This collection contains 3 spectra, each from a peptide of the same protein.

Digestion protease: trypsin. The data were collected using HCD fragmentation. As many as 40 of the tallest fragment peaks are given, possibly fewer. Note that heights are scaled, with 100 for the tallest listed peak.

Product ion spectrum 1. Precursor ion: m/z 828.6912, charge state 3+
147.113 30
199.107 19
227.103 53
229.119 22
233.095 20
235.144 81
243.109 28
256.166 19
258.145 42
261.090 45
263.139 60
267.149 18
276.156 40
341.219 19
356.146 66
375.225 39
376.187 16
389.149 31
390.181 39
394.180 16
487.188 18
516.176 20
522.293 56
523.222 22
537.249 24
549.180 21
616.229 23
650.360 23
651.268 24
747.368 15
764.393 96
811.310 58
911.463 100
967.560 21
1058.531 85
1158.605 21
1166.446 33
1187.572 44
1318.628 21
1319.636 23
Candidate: YVMEQC(+57.02)PEEMEFFNQFVEK - confident
Annotated peaks: 147.113 -> y1 | 199.107 -> int PE-CO | 227.103 -> int PE | 229.119 -> int VE | 233.095 -> int ME-CO | 235.144 -> a2 | 243.109 -> int NQ | 258.145 -> y2-H2O | 261.090 -> int ME | 263.139 -> b2 | 276.156 -> y2 | 356.146 -> int PEE | 375.225 -> y3 | 376.187 -> int FVE | 389.149 -> int MEQ | 394.180 -> b3 | 487.188 -> int PEEM | 516.176 -> int C(+57.02)PEE | 522.293 -> y4 | 523.222 -> b4 | 537.249 -> int FFNQ | 549.180 -> int MEQC(+57.02) | 616.229 -> int PEEME | 747.368 -> y6-NH3 | 764.393 -> y6 | 811.310 -> b6 | 911.463 -> y7 | 1058.531 -> y8 | 1166.446 -> b9 | 1187.572 -> y9

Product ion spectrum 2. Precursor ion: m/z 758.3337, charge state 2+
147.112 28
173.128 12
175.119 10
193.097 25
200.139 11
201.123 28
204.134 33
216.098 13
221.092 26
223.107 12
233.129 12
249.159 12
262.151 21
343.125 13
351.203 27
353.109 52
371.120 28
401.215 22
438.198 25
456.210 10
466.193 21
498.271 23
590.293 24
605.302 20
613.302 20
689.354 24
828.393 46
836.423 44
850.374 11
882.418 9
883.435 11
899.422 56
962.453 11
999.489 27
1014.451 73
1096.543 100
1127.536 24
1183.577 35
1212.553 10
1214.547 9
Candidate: EDGSIDASQDFFGK - confident
Annotated peaks: 147.112 -> y1 | 204.134 -> y2 | 351.203 -> y3 | 371.120 -> b4-H2O | 498.271 -> y4 | 613.302 -> y5 | 828.393 -> y7 | 899.422 -> y8 | 1014.451 -> y9 | 1127.536 -> y10
Likely also present: GYLSPYFVTNAER (2+), giving 175.119 -> y1 | 221.092 -> b2 | 590.293 -> y5 | 689.354 -> y6 | 836.423 -> y7 | 999.489 -> y8 | 1096.543 -> y9 | 1183.577 -> y10

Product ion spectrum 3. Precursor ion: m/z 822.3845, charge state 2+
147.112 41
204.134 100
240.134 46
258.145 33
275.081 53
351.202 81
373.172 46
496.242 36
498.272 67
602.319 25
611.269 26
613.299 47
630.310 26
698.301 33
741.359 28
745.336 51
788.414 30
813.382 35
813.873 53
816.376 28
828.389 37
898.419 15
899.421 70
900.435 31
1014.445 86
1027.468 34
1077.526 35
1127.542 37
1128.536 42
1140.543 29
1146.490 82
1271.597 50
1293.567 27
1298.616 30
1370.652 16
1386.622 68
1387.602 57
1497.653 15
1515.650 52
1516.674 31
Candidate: KEDGSIDASQDFFGK - confident
Annotated peaks: 147.112 -> y1 | 204.134 -> y2 | 240.134 -> b2-H2O | 258.145 -> b2 | 351.202 -> y3 | 373.172 -> b3 | 498.272 -> y4 | 602.319 -> a6 | 613.299 -> y5 | 630.310 -> b6 | 741.359 -> y6 | 745.336 -> b7 | 813.382 -> precursor-H2O²⁺ | 813.873 -> precursor-NH3²⁺ | 816.376 -> b8 | 828.389 -> y7 | 899.421 -> y8 | 1014.445 -> y9 | 1127.542 -> y10 | 1128.536 -> y10 iso1 | 1146.490 -> b11 | 1271.597 -> y12 | 1293.567 -> b12 | 1386.622 -> y13 | 1497.653 -> b14 | 1515.650 -> y14

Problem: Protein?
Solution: Asparagine--tRNA ligase (asnS, Q6MP15, Bdellovibrio bacteriovorus).

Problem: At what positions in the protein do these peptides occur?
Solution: KEDGSIDASQDFFGK (238-252), EDGSIDASQDFFGK (239-252), YVMEQCPEEMEFFNQFVEK (324-342).

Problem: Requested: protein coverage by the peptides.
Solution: Coverage 7% (34/514 residues).